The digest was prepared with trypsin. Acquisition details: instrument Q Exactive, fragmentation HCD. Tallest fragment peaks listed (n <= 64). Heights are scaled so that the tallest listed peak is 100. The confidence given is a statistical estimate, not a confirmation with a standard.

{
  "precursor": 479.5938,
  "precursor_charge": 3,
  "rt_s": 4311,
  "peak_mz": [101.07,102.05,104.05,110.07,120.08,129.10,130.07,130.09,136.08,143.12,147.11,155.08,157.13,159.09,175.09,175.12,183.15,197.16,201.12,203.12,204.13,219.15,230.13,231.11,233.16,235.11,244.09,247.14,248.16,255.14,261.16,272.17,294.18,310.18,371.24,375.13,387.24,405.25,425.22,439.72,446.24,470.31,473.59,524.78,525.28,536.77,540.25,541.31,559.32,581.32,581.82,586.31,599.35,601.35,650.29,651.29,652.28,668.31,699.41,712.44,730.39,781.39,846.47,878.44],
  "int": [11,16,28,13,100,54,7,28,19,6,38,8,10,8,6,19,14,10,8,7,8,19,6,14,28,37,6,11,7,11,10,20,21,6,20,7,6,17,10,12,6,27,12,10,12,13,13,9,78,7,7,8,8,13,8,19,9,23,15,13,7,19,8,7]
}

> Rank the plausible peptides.
KYLPGPLQDMFK
Reliability: 99%

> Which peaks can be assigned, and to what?
Q immonium 101.07
M immonium 104.05
F immonium 120.08
y1-H2O 129.10
y1-NH3 130.09
Y immonium 136.08
y1 147.11
internal PG 155.08
internal QD 244.09
y2 294.18
internal QDM 375.13
b3-H2O 387.24
b3 405.25
y3 425.22
y7^2+ 439.72
p-H2O^3+ 473.59
y4 540.25
b5-H2O 541.31
b5 559.32
y5-H2O 650.29
y5-NH3 651.29
y5 668.31
y6 781.39
y7 878.44

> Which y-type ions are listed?
y1, y2, y3, y4, y5, y6 and y7.

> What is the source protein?
Complexin-1 (Cplx1, P63040), residues 122 to 133; it is shared, with other genes numbering 1.